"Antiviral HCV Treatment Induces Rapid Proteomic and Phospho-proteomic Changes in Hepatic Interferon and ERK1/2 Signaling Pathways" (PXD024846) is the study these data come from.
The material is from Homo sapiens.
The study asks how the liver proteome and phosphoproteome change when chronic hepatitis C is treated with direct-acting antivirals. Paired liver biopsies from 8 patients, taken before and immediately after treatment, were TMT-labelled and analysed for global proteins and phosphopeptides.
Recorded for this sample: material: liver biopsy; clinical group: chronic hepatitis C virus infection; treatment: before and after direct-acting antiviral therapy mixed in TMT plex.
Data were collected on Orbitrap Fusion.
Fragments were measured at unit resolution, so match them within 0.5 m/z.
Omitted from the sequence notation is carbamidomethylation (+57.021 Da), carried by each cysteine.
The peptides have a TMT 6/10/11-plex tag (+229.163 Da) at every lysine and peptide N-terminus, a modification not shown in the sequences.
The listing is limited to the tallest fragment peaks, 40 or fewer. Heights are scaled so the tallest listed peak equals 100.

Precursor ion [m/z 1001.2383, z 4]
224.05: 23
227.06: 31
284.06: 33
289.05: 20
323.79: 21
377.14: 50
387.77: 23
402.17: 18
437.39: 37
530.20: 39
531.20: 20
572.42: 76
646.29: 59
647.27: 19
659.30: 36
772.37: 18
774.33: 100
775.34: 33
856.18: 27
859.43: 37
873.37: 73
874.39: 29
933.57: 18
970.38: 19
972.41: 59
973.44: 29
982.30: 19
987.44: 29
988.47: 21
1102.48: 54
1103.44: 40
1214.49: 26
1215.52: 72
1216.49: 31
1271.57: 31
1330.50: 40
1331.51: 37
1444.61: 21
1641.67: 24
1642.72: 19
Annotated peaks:
289.05 y2+
402.17 y3+
530.20 y4+
659.30 y5+
772.37 y6+
859.43 y7+
987.44 y8+
1102.48 y9+
1215.52 y10+
1330.50 y11+
1641.67 y14+
933.57 y16++
982.30 y17++
377.14 b1+
646.29 b4+
323.79 b4++
774.33 b5+
387.77 b5++
873.37 b6+
437.39 b6++
972.41 b7+
572.42 b9++
1214.49 b10+
1271.57 b11+
970.38 y8-NH3+
647.27 b4+ iso1
775.34 b5+ iso1
874.39 b6+ iso1
973.44 b7+ iso1
988.47 y8+ iso1
1103.44 y9+ iso1
1216.49 y10+ iso1
1331.51 y11+ iso1
1642.72 y14+ iso1
Interpretation: FPGDQVVNGAGPELSTGPSPGS(+79.97)PTLDIDQSIEQLNR - low; or FPGDQVVNGAGPELSTGPS(+79.97)PGSPTLDIDQSIEQLNR - very low; or FPGDQVVNGAGPELS(+79.97)TGPSPGSPTLDIDQSIEQLNR - very low
Same sequence; the site is what is uncertain.
Source protein: Tensin-3 (TNS3, Q68CZ2)
Protein positions: 669-704
Protein's organism: Homo sapiens